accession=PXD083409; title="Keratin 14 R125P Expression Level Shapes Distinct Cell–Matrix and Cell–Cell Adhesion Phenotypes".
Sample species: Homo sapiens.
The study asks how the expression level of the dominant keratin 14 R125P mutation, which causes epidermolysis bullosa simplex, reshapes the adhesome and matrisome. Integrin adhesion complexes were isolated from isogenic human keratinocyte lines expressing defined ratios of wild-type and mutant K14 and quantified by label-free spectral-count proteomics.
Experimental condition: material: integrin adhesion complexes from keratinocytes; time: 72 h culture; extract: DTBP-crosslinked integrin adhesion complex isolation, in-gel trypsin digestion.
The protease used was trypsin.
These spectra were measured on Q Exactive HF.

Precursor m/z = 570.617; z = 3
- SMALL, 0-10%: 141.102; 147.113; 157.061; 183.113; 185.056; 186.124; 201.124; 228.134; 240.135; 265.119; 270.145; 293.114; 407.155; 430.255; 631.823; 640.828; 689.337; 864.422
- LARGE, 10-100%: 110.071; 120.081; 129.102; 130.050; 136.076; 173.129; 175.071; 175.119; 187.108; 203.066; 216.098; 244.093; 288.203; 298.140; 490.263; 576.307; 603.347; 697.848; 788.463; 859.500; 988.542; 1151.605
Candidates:
* DSLNEYEAK[Carbamidomethyl]LSDLR (90%)
Mods: carbamidomethylation on K9
Formula: C72H116N20O28
Theoretical neutral mass: 1708.8268 Da
Share of listed intensity explained: 79%
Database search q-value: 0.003
Protein match: Laminin subunit alpha-3 (LAMA3, Q16787)
Position in protein: 2026-2039
Order taken from the database: D1-S2, S11-D12
Peak labels: {"288.203": "y2", "175.071": "a2", "603.347": "y5", "136.076": "imm Y", "859.500": "y7", "988.542": "y8", "490.263": "y4", "203.066": "b2", "244.093": "internal NE", "175.119": "y1", "788.463": "y6", "1151.605": "y9", "173.129": "internal SL-CO", "576.307": "y9^2+", "697.848": "y11^2+", "298.140": "b3-H2O", "216.098": "internal NE-CO", "265.119": "internal EY-CO", "201.124": "internal SL", "228.134": "internal LN", "430.255": "y7^2+", "407.155": "internal NEY", "640.828": "y10^2+", "183.113": "internal SL-H2O", "293.114": "internal EY", "631.823": "y10-H2O^2+", "689.337": "y11-NH3^2+", "185.056": "b2-H2O"}